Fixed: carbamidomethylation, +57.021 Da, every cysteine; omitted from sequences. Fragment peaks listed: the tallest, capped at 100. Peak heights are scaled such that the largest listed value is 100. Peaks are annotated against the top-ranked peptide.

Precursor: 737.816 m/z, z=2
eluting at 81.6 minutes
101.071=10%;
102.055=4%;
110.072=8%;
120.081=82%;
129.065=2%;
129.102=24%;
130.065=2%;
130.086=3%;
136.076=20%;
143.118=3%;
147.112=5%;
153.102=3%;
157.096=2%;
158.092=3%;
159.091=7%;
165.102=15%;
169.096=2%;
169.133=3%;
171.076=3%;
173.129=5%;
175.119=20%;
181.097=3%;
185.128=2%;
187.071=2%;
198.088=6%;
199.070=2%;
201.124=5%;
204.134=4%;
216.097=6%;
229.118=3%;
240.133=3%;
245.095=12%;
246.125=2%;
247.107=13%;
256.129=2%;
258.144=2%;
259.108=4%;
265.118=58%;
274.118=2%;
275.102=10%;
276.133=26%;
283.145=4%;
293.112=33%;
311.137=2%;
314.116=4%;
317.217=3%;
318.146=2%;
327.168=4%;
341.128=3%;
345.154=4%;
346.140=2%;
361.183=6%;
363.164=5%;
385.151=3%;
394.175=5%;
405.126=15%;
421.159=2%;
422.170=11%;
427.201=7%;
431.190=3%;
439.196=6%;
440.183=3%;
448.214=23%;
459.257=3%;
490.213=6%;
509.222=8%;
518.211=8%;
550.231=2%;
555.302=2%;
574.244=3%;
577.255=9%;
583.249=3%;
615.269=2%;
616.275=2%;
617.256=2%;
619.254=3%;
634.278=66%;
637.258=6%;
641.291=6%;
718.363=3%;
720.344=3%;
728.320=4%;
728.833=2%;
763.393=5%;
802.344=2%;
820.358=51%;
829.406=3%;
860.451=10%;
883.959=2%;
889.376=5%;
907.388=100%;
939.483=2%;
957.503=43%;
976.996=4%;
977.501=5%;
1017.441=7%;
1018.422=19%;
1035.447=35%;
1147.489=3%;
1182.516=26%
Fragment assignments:
| m/z | ion |
|---|---|
| 101.07 | imm. Q |
| 102.06 | a1 |
| 120.08 | imm. F |
| 136.08 | imm. Y |
| 158.09 | y1-NH3 |
| 159.09 | imm. W |
| 175.12 | y1 |
| 187.07 | internal-GE |
| 198.09 | internal-QS-H2O |
| 216.10 | internal-QS |
| 246.13 | internal-SW-CO |
| 265.12 | a2 |
| 274.12 | internal-SW |
| 275.10 | b2-H2O |
| 276.13 | internal-FQ |
| 283.15 | internal-YF-CO |
| 293.11 | b2 |
| 311.14 | internal-YF |
| 345.15 | internal-FQS-H2O |
| 361.18 | y3 |
| 363.16 | internal-FQS |
| 422.17 | b3-H2O |
| 431.19 | y4-NH3 |
| 439.20 | internal-YFQ |
| 440.18 | b3 |
| 448.21 | y4 |
| 509.22 | y9-H2O++ |
| 550.23 | b4-H2O |
| 577.26 | y5 |
| 583.25 | y10-NH3++ |
| 617.26 | y6-NH3 |
| 634.28 | y6 |
| 637.26 | b5-H2O |
| 802.34 | y7-H2O |
| 820.36 | y7 |
| 889.38 | y8-H2O |
| 907.39 | y8 |
| 1017.44 | y9-H2O |
| 1018.42 | y9-NH3 |
| 1035.45 | y9 |
| 1182.52 | y10 |
Peptide: EYFQSWGESGER
Estimated confidence: 99%
PTMs: none; Formula: C65H87N17O23; Intensity explained: 69%; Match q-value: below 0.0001; Protein match: Lanosterol 14-alpha demethylase (Cyp51a1, Q8K0C4); Protein positions: 181-192; Taxon: Mus musculus; Precursor neutral mass: 1473.617 Da; Stretches of unproven order: E1-Y2, G10-E11

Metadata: The sample was taken from Mus musculus. Conditions of this sample: genotype: wild type; material: bladder; extract: integral membrane fraction (carbonate-extracted); time: adult. Digest: trypsin.